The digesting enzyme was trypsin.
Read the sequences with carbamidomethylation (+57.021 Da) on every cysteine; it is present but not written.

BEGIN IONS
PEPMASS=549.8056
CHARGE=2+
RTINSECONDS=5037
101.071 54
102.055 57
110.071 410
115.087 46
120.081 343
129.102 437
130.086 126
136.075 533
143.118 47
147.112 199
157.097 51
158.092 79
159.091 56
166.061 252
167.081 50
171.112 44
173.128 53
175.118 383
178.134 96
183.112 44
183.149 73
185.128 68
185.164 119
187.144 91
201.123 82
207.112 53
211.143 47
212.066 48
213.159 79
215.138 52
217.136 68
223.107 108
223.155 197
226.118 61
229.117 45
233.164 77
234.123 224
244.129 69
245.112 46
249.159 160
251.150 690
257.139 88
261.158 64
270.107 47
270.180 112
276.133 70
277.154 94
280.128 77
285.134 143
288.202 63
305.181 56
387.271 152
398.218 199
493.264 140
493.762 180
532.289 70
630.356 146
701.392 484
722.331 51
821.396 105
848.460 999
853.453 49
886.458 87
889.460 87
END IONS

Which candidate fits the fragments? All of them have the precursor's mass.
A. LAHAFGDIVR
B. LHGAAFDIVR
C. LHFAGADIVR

Candidate C, LHFAGADIVR. Count the b and y ions that match: 4 for A, 5 for B and 8 for C.

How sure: very high
Peak assignments:
- 175.12: y1+
- 387.27: y3+
- 630.36: y6+
- 701.39: y7+
- 848.46: y8+
- 493.26: y9++
- 251.15: b2+
- 398.22: b3+
- 158.09: y1-NH3+
- 223.16: a2+
- 185.16: int. IV-CO
- 201.12: int. DI-CO
- 213.16: int. IV
- 229.12: int. DI
- 257.14: int. HF-CO
- 276.13: int. FAG
- 285.13: int. HF
- 110.07: imm. H
- 120.08: imm. F